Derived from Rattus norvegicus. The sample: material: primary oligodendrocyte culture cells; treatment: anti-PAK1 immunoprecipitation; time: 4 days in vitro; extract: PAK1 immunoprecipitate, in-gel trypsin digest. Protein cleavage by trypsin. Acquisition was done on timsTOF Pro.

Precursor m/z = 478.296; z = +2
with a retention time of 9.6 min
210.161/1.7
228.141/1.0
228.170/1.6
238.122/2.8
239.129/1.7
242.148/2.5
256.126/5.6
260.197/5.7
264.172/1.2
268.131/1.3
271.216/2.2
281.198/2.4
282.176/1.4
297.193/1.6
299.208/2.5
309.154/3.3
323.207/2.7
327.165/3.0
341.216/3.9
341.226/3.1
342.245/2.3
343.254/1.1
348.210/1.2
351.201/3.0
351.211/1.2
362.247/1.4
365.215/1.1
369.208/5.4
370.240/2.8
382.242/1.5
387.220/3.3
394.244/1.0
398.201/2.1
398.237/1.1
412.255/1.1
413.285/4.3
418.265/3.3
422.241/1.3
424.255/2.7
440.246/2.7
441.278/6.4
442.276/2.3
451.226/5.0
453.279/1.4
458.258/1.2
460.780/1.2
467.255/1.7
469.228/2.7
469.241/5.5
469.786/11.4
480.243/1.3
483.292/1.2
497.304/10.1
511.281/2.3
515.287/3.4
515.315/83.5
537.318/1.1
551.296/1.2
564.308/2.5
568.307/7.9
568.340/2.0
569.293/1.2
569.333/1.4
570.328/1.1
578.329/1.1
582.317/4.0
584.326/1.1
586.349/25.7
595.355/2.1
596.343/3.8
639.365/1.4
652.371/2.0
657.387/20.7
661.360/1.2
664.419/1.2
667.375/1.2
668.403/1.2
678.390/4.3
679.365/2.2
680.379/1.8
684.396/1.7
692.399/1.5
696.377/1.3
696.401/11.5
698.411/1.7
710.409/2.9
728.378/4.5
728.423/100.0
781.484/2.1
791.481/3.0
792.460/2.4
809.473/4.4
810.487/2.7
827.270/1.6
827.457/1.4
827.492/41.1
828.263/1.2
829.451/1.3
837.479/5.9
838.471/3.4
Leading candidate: KVAAAPGTLK, secure, 99%
Monoisotopic mass: 954.5862 Da
Bonds covered: 9 of 9
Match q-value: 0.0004
Measured neutral mass: 954.577 Da
Order taken from the database: none
Peak assignments: [(210.16, "b2-H2O"), (228.17, "b2"), (242.15, "int. VAA"), (256.13, "int. PGT"), (260.20, "y2"), (271.22, "a3"), (281.20, "b3-H2O"), (282.18, "b3-NH3"), (299.21, "b3"), (327.17, "int. APGT"), (342.25, "a4"), (369.21, "int. PGTL"), (370.24, "b4"), (413.29, "a5"), (418.27, "y4"), (424.26, "b5-NH3"), (441.28, "b5"), (469.79, "p-NH3^2+"), (497.30, "y5-H2O"), (515.32, "y5"), (568.34, "y6-H2O"), (569.33, "y6-NH3"), (578.33, "b7-NH3"), (586.35, "y6"), (595.36, "b7"), (639.37, "y7-H2O"), (657.39, "y7"), (668.40, "a8"), (678.39, "b8-H2O"), (679.37, "b8-NH3"), (696.40, "b8"), (710.41, "y8-H2O"), (728.42, "y8"), (781.48, "a9"), (791.48, "b9-H2O"), (792.46, "b9-NH3"), (809.47, "b9"), (810.49, "y9-NH3"), (827.49, "y9")]